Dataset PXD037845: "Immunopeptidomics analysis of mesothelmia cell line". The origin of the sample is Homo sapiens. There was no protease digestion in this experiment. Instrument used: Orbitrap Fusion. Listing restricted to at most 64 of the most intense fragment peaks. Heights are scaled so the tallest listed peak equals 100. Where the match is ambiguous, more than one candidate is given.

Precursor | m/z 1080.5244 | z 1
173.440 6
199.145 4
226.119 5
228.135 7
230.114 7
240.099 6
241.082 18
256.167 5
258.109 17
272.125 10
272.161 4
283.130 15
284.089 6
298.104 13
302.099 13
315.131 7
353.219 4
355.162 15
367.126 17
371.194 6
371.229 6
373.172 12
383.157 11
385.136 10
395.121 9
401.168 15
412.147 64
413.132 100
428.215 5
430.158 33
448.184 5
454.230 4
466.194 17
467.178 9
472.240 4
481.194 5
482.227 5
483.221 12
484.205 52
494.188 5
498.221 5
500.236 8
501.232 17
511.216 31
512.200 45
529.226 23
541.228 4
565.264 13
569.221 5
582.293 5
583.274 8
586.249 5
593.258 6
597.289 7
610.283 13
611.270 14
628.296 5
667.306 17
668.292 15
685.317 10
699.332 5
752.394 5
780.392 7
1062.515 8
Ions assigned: 283.130: y2, 258.109: b2, 315.131: b3, 430.158: b4, 529.226: b5, 628.296: b6, 685.317: b7, 511.216: b5-18, 512.200: b5-17, 610.283: b6-18, 611.270: b6-17, 667.306: b7-18, 668.292: b7-17, 780.392: b8-18, 230.114: a2, 501.232: a5, 1062.515: parent-18, 256.167: internal-VVG, 272.125: internal-GDV, 272.161: internal-GIT, 284.089: internal-EGD-18, 302.099: internal-EGD, 371.194: internal-GDVV, 371.229: internal-VGIT, 401.168: internal-EGDV
Match: QEGDVVGITY (confident)
Formula: C47H73N11O18
Monoisotopic mass: 1079.5135 Da
Matched intensity: 41%
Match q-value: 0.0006
Protein match: SPRY domain-containing protein 7 (SPRYD7, Q5W111)
Measured neutral mass: 1079.517 Da
Stretches of unproven order: Q1-E2, T9-Y10